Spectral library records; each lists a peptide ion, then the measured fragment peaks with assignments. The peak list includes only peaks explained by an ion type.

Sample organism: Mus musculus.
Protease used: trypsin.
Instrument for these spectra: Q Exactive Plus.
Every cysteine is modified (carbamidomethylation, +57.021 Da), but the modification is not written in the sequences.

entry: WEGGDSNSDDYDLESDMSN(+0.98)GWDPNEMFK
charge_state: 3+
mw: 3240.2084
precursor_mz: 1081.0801
mass: [243.134, 244.093, 279.098, 294.181, 316.129, 341.146, 394.127, 425.222, 445.192, 472.190, 474.163, 545.195, 554.264, 668.304, 746.266, 765.361, 880.385, 948.340, 1063.363, 1066.473, 1123.496, 1238.516, 1324.429, 1325.552, 1341.443, 1454.536, 1456.587, 1571.641, 1583.576, 1658.634, 1785.644]
relInt: [8, 5, 5, 14, 7, 12, 4, 16, 4, 8, 4, 7, 7, 7, 5, 100, 31, 4, 12, 12, 19, 23, 8, 30, 35, 8, 10, 5, 5, 6, 8]
ann: ["int(LE)", "int(NE)", "int(DY)", "y2", "b2", "int(PNE)", "int(DDY)", "y3", "int(DLES)", "int(PNEM)", "int(N(+0.98)GWD)", "b5", "y4", "y5", "b7", "y6", "y7", "b9", "b10", "y8", "y9", "y10", "b12-NH3", "y11", "b12", "b13", "y12", "y13", "b14", "y14", "b16"]
Match confidence: 99%